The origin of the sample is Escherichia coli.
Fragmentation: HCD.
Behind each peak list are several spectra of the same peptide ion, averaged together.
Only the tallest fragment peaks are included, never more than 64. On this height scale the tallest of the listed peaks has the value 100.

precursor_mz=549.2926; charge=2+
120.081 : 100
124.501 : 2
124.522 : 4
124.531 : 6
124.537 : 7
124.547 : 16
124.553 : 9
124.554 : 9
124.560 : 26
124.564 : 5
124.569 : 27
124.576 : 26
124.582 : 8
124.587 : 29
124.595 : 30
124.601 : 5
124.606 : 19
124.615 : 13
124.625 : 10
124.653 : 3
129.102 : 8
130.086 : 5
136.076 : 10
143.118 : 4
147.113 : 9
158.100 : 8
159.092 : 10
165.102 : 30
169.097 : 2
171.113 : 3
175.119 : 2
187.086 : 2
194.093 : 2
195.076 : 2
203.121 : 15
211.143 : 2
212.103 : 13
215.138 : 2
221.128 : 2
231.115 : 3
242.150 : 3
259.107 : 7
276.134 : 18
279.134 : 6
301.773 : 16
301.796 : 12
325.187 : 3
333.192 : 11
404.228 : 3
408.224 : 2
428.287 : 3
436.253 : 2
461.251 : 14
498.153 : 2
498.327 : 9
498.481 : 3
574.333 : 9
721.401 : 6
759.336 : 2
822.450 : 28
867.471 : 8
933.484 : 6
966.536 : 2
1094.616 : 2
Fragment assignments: 147.113 y1, 333.192 y2, 404.228 y3, 461.251 y4, 574.333 y5, 721.401 y6, 822.450 y7, 276.134 b2, 129.102 y1-H2O, 130.086 y1-NH3, 259.107 b2-NH3, 242.150 internal LGA, 120.081 F immonium, 159.092 W immonium
Leading candidate: FQTFLGAWK 99%
Theoretical neutral mass: 1096.5706 Da | Share of listed intensity explained: 34% | From protein: Ribonucleoside-diphosphate reductase 2 subunit alpha (nrdE, P39452) | Residues: 99-107 | Taxon: Escherichia coli